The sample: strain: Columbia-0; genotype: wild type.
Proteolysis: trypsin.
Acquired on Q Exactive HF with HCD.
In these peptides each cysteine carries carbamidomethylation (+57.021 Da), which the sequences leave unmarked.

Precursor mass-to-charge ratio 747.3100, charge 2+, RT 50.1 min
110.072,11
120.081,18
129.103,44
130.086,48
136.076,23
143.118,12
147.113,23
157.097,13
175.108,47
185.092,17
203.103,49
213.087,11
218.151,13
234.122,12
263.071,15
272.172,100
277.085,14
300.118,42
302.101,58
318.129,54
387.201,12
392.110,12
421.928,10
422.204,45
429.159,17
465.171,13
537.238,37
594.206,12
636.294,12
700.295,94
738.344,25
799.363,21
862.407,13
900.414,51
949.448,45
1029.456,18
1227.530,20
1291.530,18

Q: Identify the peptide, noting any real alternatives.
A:
* TTDM[Oxidation]ETVYDM[Oxidation]GAK, probability 0.99

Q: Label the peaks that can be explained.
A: 129.10 is y1-H2O, 130.09 is y1-NH3, 136.08 is immonium Y, 147.11 is y1, 175.11 is a2, 185.09 is b2-H2O, 203.10 is b2, 218.15 is y2, 263.07 is int. DM[Oxidation], 277.09 is int. M[Oxidation]E, 300.12 is b3-H2O, 318.13 is b3, 392.11 is int. DM[Oxidation]E, 422.20 is y4, 465.17 is b4, 537.24 is y5, 594.21 is b5, 700.30 is y6, 799.36 is y7, 900.41 is y8, 1029.46 is y9, 1291.53 is y11